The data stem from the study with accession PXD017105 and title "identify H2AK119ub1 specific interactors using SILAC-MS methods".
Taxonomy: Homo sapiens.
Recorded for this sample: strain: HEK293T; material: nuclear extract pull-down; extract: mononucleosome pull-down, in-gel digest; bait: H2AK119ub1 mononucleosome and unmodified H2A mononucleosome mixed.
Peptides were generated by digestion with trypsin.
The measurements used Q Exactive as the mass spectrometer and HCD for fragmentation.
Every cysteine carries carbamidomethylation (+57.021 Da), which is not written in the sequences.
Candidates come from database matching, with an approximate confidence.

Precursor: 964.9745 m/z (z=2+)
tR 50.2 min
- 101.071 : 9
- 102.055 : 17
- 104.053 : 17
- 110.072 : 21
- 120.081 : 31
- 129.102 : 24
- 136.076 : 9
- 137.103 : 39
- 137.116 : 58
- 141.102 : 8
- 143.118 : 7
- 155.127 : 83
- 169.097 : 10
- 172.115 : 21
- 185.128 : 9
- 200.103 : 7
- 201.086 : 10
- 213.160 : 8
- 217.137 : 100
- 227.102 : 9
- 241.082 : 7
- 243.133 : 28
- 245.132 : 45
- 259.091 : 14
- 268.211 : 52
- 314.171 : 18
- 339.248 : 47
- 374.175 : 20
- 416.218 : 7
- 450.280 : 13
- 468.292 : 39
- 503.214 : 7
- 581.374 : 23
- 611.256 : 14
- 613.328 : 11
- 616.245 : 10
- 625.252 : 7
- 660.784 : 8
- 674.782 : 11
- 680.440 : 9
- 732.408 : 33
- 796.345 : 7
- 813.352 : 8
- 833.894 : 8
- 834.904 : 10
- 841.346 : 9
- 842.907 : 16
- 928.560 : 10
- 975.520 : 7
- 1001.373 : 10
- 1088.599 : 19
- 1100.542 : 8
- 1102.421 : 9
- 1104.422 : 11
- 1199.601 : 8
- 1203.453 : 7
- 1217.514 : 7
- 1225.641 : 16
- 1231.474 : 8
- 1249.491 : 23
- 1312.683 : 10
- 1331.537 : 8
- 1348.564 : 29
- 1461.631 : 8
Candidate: MIEENSHCTFVIEALK[Label:13C(6)15N(2)]
Probability: 99%
Other contenders: none
Mods: a heavy SILAC label on K16 | Theoretical neutral mass: 1927.9263 Da | Mass error: +4.2 ppm | Bonds covered: 14 of 15 | Source protein: DNA-directed RNA polymerase I subunit RPA49 (POLR1E, Q9GZS1) | Stretches of unproven order: M1-I2
Fragment annotation: 217.14 [a(2)], 155.13 [y(1)], 137.12 [y(1)-H2O], 268.21 [y(2)], 339.25 [y(3)], 245.13 [b(2)], 468.29 [y(4)], 120.08 [imm(F)], 1348.56 [b(11)], 243.13 [int IE], 1249.49 [b(10)], 581.37 [y(5)], 110.07 [imm(H)], 374.18 [b(3)], 1088.60 [y(9)], 314.17 [int IEA], 104.05 [imm(M)], 102.06 [imm(E)], 1225.64 [y(10)], 842.91 [y(14)(2+)], 259.09 [int EE], 450.28 [y(4)-H2O], 674.78 [b(11)(2+)], 613.33 [y(10)(2+)], 1312.68 [y(11)], 928.56 [y(8)], 616.25 [b(10)-H2O(2+)], 201.09 [int EA], 1001.37 [b(8)], 680.44 [y(6)], 185.13 [int AL], 1102.42 [b(9)], 841.35 [b(7)], 213.16 [int VI], 1461.63 [b(12)], 1331.54 [b(11)-NH3], 833.89 [y(14)-H2O(2+)], 813.35 [a(7)], 1231.47 [b(10)-H2O], 625.25 [b(10)(2+)], 241.08 [int EE-H2O], 503.21 [b(4)]